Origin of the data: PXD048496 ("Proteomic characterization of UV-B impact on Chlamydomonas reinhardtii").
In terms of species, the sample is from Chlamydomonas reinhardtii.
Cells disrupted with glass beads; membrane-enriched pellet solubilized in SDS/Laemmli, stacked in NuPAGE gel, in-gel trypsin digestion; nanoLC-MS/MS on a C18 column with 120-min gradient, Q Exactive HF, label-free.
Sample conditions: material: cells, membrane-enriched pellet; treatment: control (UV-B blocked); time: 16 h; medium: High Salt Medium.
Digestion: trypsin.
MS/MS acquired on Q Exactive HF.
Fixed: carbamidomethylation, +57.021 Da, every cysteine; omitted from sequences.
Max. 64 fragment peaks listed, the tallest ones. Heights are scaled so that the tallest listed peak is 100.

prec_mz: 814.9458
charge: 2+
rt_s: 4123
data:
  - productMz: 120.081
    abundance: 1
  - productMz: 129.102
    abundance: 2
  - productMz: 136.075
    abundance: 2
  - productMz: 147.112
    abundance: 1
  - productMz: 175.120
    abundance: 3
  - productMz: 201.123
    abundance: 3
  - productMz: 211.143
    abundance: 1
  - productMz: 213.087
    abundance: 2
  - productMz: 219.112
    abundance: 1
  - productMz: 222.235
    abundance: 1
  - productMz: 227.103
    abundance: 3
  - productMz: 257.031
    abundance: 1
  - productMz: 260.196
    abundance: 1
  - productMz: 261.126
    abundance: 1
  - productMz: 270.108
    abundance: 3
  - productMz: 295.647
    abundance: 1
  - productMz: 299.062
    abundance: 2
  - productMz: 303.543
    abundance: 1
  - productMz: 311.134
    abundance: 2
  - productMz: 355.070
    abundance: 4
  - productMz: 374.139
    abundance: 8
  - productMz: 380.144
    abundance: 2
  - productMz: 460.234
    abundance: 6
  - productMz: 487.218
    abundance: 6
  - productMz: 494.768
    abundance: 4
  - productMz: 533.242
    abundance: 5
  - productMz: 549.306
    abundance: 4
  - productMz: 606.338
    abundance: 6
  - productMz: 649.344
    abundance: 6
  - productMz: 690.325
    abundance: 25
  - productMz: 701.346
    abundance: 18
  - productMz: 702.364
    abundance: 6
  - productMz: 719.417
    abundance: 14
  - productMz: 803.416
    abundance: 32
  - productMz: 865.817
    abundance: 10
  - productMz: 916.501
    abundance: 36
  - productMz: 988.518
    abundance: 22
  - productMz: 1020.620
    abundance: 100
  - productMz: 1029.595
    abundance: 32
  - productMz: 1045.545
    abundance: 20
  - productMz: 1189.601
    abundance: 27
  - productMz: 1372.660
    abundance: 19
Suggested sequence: LLPEM(+15.99)ILICQNLR
Est. probability: 90%
Modified residues: oxidation on M5
Calculated mass: 1627.8790 Da
Precursor mass error: -1.2 ppm
Intensity explained: 32%
Organism: Chlamydomonas reinhardtii
Measured neutral mass: 1627.877 Da
Order not shown by the fragments: L1-M5, C9-L12
Annotation: 175.12 = y1+; 374.14 = internal-PEM(+15.99); 487.22 = internal-LPEM(+15.99); 690.33 = y5+; 803.42 = y6+; 916.50 = y7+; 1029.60 = y8+